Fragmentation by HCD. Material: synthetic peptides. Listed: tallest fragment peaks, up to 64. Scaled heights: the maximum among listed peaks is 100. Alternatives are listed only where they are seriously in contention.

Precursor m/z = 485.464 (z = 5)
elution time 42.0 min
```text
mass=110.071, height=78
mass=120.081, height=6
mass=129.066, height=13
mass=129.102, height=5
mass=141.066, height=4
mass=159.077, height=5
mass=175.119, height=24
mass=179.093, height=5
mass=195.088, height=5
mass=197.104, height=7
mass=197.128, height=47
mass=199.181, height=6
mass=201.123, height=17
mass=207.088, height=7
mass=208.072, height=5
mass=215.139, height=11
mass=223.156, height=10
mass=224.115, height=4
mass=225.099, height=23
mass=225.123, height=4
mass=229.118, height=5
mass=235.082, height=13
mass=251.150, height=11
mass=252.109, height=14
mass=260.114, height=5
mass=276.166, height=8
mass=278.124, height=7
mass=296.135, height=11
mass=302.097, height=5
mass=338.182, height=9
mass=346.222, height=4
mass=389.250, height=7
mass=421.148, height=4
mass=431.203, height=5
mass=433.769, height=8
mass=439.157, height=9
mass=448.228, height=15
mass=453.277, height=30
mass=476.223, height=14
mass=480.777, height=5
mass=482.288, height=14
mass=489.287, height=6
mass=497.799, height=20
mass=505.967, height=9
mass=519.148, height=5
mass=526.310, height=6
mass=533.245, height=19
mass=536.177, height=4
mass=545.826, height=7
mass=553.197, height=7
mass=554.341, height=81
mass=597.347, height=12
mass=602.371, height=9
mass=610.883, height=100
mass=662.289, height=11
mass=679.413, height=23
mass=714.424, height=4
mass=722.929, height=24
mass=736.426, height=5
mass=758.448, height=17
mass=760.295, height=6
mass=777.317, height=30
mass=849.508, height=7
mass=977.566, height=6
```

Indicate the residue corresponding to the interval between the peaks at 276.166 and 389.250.
Gap 113.084: leucine or isoleucine (L/I), residue mass 113.084.

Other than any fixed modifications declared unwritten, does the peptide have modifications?
No, none.

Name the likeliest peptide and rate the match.
EINHGEDLASHLLQLRAHLTR - firm, 99%

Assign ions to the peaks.
y10++ = 610.883, y9++ = 554.341, imm. H = 110.071, b7-H2O+ = 777.317, y11+++ = 453.277, y12++ = 722.929, y1+ = 175.119, internal SH = 225.099, y11++ = 679.413, y8++ = 497.799, b5-H2O+ = 533.245, y13++ = 758.448, internal DL-CO = 201.123, internal NH = 252.109, y12+++ = 482.288, b4-H2O+ = 476.223, y5+ = 597.347, internal ASH = 296.135, b6-H2O+ = 662.289, a2+ = 215.139, internal HL = 251.150, internal HL-CO = 223.156, internal SHL = 338.182, y10-NH3++ = 602.371, internal HGED = 439.157, y13+++ = 505.967, y2+ = 276.166, y7++ = 433.769, internal SH-H2O = 207.088, y3+ = 389.250, internal SH-CO = 197.104, y9-NH3++ = 545.826, y7-NH3+ = 849.508, internal ASH-H2O = 278.124, y4+ = 526.310, y8-NH3+ = 977.566, y8-NH3++ = 489.287, y6-NH3+ = 736.426, internal HG = 195.088, internal DL = 229.118, internal AS = 159.077, internal GED = 302.097, internal NH-CO = 224.115, internal AS-H2O = 141.066, b2-H2O+ = 225.123